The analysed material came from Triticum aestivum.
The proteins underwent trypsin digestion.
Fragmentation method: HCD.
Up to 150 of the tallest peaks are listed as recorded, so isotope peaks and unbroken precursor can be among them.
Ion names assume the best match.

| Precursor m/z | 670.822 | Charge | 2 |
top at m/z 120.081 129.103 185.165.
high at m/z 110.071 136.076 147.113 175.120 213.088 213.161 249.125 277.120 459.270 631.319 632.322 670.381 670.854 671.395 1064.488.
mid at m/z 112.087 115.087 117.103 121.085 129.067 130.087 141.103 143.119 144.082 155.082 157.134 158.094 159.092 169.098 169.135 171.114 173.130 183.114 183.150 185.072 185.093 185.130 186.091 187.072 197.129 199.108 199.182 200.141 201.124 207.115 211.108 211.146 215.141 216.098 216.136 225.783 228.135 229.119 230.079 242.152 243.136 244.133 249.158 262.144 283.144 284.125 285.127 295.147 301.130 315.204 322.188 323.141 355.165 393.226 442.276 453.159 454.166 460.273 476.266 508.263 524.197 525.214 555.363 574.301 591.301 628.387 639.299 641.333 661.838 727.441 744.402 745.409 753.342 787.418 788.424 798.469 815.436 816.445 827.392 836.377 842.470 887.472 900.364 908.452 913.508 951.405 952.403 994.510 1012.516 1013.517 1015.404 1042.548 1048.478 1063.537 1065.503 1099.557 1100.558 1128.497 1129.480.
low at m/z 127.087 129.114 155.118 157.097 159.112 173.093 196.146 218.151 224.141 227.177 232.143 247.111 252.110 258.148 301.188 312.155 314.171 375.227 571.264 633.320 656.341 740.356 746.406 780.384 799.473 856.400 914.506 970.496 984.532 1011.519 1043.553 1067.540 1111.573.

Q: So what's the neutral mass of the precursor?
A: Taking the proton mass 1.00728 off the m/z and then multiplying by 2 gives 1339.629 Da.

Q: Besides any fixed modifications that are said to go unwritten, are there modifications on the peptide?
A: Yes, as follows: oxidation on M5.

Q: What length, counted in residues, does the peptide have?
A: Residue count: 11.

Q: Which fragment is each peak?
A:
| m/z | ion |
|---|---|
| 175.120 | y1 |
| 322.188 | y2 |
| 393.226 | y3 |
| 508.263 | y4 |
| 639.299 | y5 |
| 753.342 | y6 |
| 900.364 | y7 |
| 1015.404 | y8 |
| 1128.497 | y9 |
| 213.161 | b2 |
| 158.094 | y1-NH3 |
| 836.377 | y7-CH4SO |
| 951.405 | y8-CH4SO |
| 1064.488 | y9-CH4SO |
| 185.165 | a2 |
| 112.087 | imm(R-NH3) |
| 120.081 | imm(F) |
| 129.114 | imm(R) |
| 121.085 | imm(F)+i |
| 952.403 | y8-CH4SO+i |

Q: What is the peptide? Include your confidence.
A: LVLDM(+15.99)NMDAFR 98%
Probably mixed in: FEFEPVDTIDK/2 at m/z 670.32, with y1 147.113, b2 277.120, y3 375.227, y5 591.301, y7 787.418, y9 1063.537